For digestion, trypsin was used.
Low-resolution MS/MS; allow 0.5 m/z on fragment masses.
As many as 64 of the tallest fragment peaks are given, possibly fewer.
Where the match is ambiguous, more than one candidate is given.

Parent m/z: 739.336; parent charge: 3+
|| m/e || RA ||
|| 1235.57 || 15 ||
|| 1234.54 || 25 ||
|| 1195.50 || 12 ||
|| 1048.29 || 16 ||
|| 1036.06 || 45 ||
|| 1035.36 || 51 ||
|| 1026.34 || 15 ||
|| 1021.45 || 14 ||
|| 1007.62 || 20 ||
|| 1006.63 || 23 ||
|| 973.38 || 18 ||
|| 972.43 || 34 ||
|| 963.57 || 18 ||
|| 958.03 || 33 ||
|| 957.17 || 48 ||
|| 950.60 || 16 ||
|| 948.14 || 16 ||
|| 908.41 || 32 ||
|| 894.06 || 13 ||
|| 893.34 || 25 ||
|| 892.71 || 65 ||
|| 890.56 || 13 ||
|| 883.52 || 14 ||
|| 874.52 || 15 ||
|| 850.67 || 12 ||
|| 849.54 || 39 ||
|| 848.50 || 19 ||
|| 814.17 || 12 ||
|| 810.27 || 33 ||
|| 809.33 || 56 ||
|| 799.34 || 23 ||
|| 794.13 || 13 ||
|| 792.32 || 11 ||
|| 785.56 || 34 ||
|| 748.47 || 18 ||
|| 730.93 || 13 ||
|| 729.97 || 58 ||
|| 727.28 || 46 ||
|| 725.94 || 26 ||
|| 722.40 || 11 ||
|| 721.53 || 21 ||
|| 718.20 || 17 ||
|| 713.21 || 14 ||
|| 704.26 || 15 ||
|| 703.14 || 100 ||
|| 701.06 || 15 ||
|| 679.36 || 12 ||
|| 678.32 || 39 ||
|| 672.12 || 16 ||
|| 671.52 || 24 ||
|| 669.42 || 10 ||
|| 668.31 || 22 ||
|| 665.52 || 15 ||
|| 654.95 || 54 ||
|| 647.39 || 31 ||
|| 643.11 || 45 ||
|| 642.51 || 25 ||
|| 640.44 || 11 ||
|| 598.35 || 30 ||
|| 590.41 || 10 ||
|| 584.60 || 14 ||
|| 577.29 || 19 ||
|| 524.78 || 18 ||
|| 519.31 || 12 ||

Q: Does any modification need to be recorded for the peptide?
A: Yes, the peptide is modified: carbamidomethylation on C13.

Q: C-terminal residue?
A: K, that is, lysine.

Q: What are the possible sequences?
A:
#1 DGHPSNPDDIFLC[+57.0215]TGASDGIK (confidence 99%)

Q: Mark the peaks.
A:
y5 519.31
y6 590.41
y7 647.39
y8 748.47
y9 908.41
y10 1021.45
b10 1048.29
b10++ 524.78
b11 1195.50
b11++ 598.35
b12++ 654.95
b14++ 785.56
b15++ 814.17
b16++ 849.54
b17++ 892.71
b18++ 950.60
b20++ 1035.36

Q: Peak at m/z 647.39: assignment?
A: Peak m/z 647.39 -> y7: the last 7 residues (GASDGIK), charge 1+.